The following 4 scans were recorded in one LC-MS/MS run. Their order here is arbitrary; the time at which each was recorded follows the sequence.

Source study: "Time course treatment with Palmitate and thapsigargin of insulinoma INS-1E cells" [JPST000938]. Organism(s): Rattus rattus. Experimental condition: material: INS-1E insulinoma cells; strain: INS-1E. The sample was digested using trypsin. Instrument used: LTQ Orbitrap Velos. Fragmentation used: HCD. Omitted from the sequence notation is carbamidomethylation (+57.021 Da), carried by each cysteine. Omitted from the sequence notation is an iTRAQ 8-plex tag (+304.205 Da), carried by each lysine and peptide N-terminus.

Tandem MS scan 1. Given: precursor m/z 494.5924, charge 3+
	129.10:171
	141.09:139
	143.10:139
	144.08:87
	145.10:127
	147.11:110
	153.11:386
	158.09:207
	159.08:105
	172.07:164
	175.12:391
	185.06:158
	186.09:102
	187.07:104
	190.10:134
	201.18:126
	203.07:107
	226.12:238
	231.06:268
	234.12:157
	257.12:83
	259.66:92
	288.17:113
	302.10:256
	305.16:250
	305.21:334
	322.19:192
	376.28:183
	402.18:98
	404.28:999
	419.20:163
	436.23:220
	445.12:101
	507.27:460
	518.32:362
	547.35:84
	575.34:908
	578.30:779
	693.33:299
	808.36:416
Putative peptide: VNGVDDAANFR (confidence 99%)
Ions assigned:
ion	m/z
int. NG-CO	144.08
y1-NH3	158.09
int. DA-CO	159.08
int. NG	172.07
y1	175.12
int. AN	186.09
int. DA	187.07
int. DD-CO	203.07
int. DD	231.06
int. AAN	257.12
int. DDA	302.10
y2-NH3	305.16
cleaved tag	305.21
y2	322.19
a1	376.28
b1	404.28
y3-NH3	419.20
y3	436.23
y4	507.27
b2	518.32
a3	547.35
b3	575.34
y5	578.30
y6	693.33
y7	808.36
Recorded at 48.7 min

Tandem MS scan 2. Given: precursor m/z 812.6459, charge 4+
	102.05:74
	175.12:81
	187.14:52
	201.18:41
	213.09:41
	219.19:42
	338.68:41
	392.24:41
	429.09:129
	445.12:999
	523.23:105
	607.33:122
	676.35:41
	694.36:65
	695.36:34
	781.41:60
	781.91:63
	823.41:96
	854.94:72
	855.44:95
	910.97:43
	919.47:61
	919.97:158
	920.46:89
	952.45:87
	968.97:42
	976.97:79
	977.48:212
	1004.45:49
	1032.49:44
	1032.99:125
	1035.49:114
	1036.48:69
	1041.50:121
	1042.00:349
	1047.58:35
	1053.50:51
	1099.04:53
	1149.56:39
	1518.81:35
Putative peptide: STNSEETIEDEFNTVLLAVGRDSCTR (confidence 99%)
Ions assigned:
ion	m/z
immonium E	102.05
y1	175.12
b1	392.24
y4	523.23
b3	607.33
b4-H2O	676.35
b4	694.36
y14^2+	781.41
y14^2+ isotope	781.91
b5	823.41
y15^2+	854.94
y15^2+ isotope	855.44
y16^2+	919.47
b6	952.45
y17^2+	976.97
y9-NH3	1004.45
y18-H2O^2+	1032.49
y18-NH3^2+	1032.99
b7-H2O	1035.49
b7-NH3	1036.48
y18^2+	1041.50
b7	1053.50
b8-NH3	1149.56
Recorded at 86.6 min

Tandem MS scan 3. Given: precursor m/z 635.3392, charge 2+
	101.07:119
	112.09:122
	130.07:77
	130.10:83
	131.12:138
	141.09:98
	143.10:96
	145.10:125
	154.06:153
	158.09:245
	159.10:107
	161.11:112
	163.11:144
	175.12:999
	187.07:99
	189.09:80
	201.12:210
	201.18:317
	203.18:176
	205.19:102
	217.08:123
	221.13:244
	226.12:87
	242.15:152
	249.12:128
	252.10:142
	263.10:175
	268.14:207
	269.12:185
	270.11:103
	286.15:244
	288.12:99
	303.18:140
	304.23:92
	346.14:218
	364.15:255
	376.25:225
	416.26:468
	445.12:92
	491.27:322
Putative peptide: ADTFDLQR (confidence 99%)
Ions assigned:
ion	m/z
immonium Q	101.07
immonium R-NH3	112.09
y1-NH3	158.09
y1	175.12
y2-NH3	286.15
y2	303.18
int. DTF-H2O	346.14
int. DTF	364.15
b1	376.25
y3	416.26
b2	491.27
Recorded at 47.6 min

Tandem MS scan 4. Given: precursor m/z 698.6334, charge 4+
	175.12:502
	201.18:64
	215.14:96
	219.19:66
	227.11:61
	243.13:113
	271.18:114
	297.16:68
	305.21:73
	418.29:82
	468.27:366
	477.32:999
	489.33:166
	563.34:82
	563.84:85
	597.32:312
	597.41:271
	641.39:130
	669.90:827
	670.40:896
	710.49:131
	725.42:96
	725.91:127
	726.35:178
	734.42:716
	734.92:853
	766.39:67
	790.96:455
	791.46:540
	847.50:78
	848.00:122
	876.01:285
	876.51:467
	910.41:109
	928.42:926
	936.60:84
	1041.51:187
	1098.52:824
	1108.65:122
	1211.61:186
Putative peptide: YEESDLGLLEGGVGDSRLPLVLR (confidence 99%)
Ions assigned:
ion	m/z
y1	175.12
int. LE-CO	215.14
int. LE	243.13
y2-NH3	271.18
cleaved tag	305.21
b1	468.27
y8^2+	477.32
y10^2+	563.34
y10^2+ isotope	563.84
b2	597.32
y5	597.41
y12^2+	641.39
y13^2+	669.90
y13^2+ isotope	670.40
y6	710.49
y14-H2O^2+	725.42
y14-H2O^2+ isotope	725.91
y14^2+	734.42
y14^2+ isotope	734.92
y15^2+	790.96
y15^2+ isotope	791.46
y16^2+	847.50
y16^2+ isotope	848.00
y17^2+	876.01
y17^2+ isotope	876.51
b5-H2O	910.41
b5	928.42
y8-NH3	936.60
b6	1041.51
b7	1098.52
y10-NH3	1108.65
b8	1211.61
Recorded at 79.8 min